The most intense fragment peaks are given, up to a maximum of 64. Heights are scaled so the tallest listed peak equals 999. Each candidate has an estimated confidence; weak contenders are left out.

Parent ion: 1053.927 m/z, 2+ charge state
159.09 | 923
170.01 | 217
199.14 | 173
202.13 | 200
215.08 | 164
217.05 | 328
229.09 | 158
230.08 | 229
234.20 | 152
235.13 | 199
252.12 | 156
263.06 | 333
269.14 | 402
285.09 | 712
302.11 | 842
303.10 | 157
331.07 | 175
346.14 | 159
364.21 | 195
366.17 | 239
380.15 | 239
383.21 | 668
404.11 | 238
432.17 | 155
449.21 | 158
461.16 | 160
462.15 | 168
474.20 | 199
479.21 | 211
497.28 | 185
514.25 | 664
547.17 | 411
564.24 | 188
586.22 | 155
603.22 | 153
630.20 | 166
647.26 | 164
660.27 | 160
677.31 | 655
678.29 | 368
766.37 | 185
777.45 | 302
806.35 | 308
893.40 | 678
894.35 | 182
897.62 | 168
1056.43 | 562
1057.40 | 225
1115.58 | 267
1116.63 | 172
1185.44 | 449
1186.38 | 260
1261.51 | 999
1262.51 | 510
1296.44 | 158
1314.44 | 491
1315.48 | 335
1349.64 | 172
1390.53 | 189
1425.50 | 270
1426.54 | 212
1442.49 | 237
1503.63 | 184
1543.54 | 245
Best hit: WDFDTQEEYSEYMNNK[+8.0142] (99%)
Intensity explained: 49%
Backbone bonds with an ion: 13 of 15
From protein: Protein Red (IK, Q13123)
Precursor neutral mass: 2105.839 Da
Order not shown by the fragments: W1-D2, N15-K16
Assignments: b2 at 302.11 | y7 at 893.40 | y3 at 383.21 | y4 at 514.25 | y5 at 677.31 | y8 at 1056.43 | y10 at 1314.44 | y9 at 1185.44 | y2 at 269.14 | y5 M+1 at 678.29 | y10 M+1 at 1315.48 | y6 at 806.35 | y11-17 at 1425.50 | y9 M+1 at 1186.38 | y12 at 1543.54 | y3-17 at 366.17 | y11 at 1442.49 | y8 M+1 at 1057.40 | y11-17 M+1 at 1426.54 | b4 at 564.24 | y4-17 at 497.28 | b5-18 at 647.26 | y5-17 at 660.27 | b3 at 449.21 | y10-18 at 1296.44 | y2-17 at 252.12 | b3-17 at 432.17

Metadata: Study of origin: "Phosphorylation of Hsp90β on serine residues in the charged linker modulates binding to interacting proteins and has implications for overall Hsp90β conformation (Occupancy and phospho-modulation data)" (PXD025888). The sample was taken from Homo sapiens. The data come from Orbitrap Fusion. Fragment masses are of low resolution, good to about 0.5 m/z.